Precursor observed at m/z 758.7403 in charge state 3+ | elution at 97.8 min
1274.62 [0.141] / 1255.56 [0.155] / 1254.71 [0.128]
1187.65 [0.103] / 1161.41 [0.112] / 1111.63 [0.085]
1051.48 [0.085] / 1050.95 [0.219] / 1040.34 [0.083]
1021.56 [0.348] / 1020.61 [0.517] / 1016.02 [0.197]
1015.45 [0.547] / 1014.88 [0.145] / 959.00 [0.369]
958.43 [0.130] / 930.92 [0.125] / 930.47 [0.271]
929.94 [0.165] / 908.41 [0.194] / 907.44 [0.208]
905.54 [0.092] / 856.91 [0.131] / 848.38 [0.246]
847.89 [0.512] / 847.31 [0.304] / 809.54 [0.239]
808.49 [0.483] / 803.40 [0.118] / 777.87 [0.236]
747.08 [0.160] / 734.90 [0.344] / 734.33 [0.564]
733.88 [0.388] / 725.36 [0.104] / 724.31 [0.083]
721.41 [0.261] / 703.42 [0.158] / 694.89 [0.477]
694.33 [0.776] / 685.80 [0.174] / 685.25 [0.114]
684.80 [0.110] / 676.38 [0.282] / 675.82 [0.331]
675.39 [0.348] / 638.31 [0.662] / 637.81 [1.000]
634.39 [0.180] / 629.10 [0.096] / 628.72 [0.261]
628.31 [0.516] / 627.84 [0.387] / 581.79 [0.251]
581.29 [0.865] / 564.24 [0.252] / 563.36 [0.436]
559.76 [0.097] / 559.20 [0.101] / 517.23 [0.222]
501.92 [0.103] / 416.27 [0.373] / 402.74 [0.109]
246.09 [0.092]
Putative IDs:
1. (+304.21)-LVWTTDPSYVSSAFGLAR (very strong)
PTMs: a TMTpro tag on the N-terminus | Molecular formula: C99[13C]7H161N23[15N]2O30 | Theoretical neutral mass: 2273.2017 Da | Precursor mass error: -1.1 ppm | Bond coverage: 11 of 17 | Neutral mass: 2273.199 Da
Peak identities: y2 = 246.09, y4 = 416.27, y5 = 563.36, y12++ = 628.31, y6 = 634.39, a3 or b9-H2O++ = 675.39, y13++ = 685.80, b3 = 703.42, y7 = 721.41, b10++ = 734.33, y8 = 808.49, y8 isotope = 809.54, b5 = 905.54, y9 = 907.44, b14++ = 930.47, b15++ = 958.43, b16++ = 1015.45, b6 = 1020.61, b6 isotope = 1021.56, y12 = 1254.71

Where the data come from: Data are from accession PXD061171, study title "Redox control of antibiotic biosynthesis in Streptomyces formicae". Sample origin: Streptomyces formicae. Experimental condition: material: whole-cell biomass; medium: SFM agar; time: 5 days growth. The proteins had been digested by trypsin. Spectra from Orbitrap Eclipse, fragmentation method CID. Fragments were measured at unit resolution, so match them within 0.5 m/z.